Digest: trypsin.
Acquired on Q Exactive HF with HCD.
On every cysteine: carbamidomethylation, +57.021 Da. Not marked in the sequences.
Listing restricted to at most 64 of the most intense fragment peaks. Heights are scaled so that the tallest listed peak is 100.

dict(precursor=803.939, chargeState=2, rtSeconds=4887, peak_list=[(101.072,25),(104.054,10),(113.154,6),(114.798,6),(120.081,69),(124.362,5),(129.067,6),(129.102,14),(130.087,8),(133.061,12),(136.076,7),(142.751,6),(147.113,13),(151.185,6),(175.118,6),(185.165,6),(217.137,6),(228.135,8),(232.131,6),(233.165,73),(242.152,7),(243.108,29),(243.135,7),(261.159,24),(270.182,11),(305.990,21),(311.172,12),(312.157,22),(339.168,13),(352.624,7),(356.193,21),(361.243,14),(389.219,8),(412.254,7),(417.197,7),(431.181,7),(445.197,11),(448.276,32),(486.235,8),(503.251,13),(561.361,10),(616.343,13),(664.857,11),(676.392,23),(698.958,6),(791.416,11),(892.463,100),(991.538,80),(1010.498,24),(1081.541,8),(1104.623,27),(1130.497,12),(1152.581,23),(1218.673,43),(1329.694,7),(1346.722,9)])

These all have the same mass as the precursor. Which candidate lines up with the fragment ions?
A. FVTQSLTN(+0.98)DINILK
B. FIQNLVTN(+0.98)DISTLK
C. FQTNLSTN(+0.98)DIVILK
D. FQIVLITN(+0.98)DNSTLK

B
Count the b and y ions that match: 1 for A, 15 for B, 1 for C and 5 for D.

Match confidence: 0.99
Peaks accounted for: 101.07 = imm(Q); 120.08 = imm(F); 129.10 = y1-H2O; 130.09 = y1-NH3; 147.11 = y1; 228.14 = NL internal; 233.17 = a2; 242.15 = IQ internal; 243.11 = QN internal; 261.16 = b2; 356.19 = IQN internal; 361.24 = y3; 389.22 = b3; 417.20 = DIST internal; 431.18 = VTN(+0.98)D internal; 445.20 = TN(+0.98)DI internal; 448.28 = y4; 486.24 = b4-NH3; 503.25 = b4; 561.36 = y5; 616.34 = b5; 664.86 = y12-H2O²⁺; 676.39 = y6; 791.42 = y7; 892.46 = y8; 991.54 = y9; 1104.62 = y10; 1218.67 = y11; 1329.69 = b12-H2O; 1346.72 = y12